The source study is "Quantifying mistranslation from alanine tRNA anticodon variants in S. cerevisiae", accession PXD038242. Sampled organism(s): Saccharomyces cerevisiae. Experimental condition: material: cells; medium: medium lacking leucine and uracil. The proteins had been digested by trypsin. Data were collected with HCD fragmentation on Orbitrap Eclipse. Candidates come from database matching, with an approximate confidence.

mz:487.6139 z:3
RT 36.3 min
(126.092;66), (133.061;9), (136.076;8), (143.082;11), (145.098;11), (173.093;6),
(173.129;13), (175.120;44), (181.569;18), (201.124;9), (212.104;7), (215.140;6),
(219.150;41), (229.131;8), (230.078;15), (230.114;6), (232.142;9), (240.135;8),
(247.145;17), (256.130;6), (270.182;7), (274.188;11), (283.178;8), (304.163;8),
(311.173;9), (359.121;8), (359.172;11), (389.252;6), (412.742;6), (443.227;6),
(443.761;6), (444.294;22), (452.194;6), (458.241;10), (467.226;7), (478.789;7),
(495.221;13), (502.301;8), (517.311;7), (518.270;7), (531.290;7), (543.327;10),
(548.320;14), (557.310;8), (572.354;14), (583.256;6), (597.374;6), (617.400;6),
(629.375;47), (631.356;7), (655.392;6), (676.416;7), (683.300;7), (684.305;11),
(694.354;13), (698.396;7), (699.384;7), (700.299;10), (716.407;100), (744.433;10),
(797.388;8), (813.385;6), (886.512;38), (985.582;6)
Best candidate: VFAGTVK(ac)SGQK(ac)VR
Posterior probability: 90%
Modifications: acetylation on K7 and acetylation on K11
Chemical formula: C65H109N19O19
Mass error: +3.5 ppm
Cleavages seen: 9 of 12
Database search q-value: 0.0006
Measured neutral mass: 1459.820 Da
Order not fixed by the main ion series: V1-F2, A3-T5
Matched peaks: 175.120 y1, 274.188 y2, 444.294 y3, 572.354 y4, 629.375 y5, 716.407 y6, 886.512 y7, 443.761 y7(2+), 985.582 y8, 247.145 b2, 698.396 y6-H2O, 699.384 y6-NH3, 458.241 b5-H2O, 557.310 b6-H2O, 219.150 a2, 173.129 int TV-CO, 201.124 int TV, 212.104 int AGT-H2O, 230.114 int AGT, 270.182 int VK(ac), 443.227 int K(ac)SGQ, 126.092 Imm-K(ac)-NH3